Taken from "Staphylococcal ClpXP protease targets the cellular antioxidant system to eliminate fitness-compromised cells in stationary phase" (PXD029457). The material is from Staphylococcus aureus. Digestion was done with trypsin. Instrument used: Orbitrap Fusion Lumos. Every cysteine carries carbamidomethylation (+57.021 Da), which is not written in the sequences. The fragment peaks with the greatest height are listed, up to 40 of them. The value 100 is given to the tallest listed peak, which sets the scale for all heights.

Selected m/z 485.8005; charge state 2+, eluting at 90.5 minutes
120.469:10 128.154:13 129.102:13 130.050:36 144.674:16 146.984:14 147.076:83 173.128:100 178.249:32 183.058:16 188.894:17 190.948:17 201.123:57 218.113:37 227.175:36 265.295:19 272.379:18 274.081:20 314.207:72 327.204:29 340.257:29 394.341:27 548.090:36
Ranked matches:
1. TVLILVNAQ | secure
Chemical formula: C44H79N11O13 | Calculated monoisotopic mass: 969.5859 Da | Explained intensity: 64% | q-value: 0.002 | Measured neutral mass: 969.586 Da | Residues whose order the peaks leave open: T1-V2, I4-N7
Peak annotations:
m/z 130.050: y1-17
m/z 147.076: y1
m/z 173.128: a2
m/z 201.123: b2
m/z 218.113: y2
m/z 227.175: internal-LI
m/z 314.207: b3
m/z 327.204: internal-LVN
m/z 340.257: internal-LIL